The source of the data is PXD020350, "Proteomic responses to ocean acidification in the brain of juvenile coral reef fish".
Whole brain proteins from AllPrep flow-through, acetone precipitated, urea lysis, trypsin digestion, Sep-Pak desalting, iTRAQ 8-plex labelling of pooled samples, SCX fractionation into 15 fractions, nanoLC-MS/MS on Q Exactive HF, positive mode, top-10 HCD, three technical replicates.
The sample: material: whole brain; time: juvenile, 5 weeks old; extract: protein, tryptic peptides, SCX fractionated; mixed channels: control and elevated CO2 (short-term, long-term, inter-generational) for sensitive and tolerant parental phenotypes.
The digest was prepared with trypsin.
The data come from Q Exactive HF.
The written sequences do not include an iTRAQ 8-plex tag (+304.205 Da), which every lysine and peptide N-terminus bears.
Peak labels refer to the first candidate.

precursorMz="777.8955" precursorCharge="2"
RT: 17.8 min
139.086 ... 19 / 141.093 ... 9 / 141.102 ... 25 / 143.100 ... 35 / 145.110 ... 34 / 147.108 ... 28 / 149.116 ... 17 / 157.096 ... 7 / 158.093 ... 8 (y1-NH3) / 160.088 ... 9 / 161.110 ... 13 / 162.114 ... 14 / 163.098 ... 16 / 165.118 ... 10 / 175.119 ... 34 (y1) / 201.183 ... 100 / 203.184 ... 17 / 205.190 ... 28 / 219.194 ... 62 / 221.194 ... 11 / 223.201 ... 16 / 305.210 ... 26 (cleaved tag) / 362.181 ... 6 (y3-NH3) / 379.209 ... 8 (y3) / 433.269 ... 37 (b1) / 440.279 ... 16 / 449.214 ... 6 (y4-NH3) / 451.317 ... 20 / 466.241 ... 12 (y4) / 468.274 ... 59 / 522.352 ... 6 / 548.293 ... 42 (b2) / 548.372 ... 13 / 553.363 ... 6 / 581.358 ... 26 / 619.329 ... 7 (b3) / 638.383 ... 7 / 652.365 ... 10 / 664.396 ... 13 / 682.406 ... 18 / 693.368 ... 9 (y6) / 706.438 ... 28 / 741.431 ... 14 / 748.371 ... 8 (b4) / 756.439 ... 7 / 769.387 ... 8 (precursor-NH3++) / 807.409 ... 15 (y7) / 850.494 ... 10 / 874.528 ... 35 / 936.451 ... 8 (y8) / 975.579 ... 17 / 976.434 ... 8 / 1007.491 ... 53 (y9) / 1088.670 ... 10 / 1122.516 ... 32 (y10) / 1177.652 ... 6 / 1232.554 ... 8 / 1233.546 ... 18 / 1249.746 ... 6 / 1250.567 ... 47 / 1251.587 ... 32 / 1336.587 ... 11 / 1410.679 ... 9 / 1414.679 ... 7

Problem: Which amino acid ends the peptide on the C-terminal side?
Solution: It is arginine (R).

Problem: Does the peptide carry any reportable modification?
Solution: No reportable modification.

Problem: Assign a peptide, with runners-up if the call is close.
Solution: QDAENNLSGFR
How sure: near certain, 99%
Likely interfering peptide: YITPAPSAK, 2+, precursor 778.47. Ions: y1 451.317, y2 522.352, b2 581.358, b3 682.406, y4 706.438, b5 850.494, y6 874.528, y7 975.579